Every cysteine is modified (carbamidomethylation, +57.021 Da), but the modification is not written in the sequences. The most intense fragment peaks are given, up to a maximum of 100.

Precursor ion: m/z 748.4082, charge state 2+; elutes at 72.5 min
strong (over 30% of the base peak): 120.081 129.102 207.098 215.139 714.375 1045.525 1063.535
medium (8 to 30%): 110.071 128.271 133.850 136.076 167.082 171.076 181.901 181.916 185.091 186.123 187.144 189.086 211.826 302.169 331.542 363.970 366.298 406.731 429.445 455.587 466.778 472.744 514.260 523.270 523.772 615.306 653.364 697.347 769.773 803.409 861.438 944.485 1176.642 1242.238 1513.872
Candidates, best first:
1. KGTDVNVFTTILTS (99%)
Modified residues: none | Chemical formula: C66H110N16O23 | Error: +5.9 ppm | Intensity explained: 56% | Cleavages seen: 7 of 13 | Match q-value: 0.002 | Organism: Mus musculus | Specificity: one end was not made by the enzyme
Peak assignments: 120.081 F immonium, 186.123 b2, 187.144 int TI-CO, 189.086 y2-H2O, 207.098 y2, 215.139 int TI, 302.169 y3-H2O, 472.744 b9-H2O 2+, 523.270 b10-H2O 2+, 615.306 b6, 697.347 b7-NH3, 714.375 b7, 861.438 b8, 944.485 b9-H2O, 1045.525 b10-H2O, 1063.535 b10, 1176.642 b11

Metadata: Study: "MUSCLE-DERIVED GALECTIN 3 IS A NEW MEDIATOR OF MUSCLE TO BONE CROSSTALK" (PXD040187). The sample is from Mus musculus. The protease here was trypsin. The spectra were recorded on Q Exactive.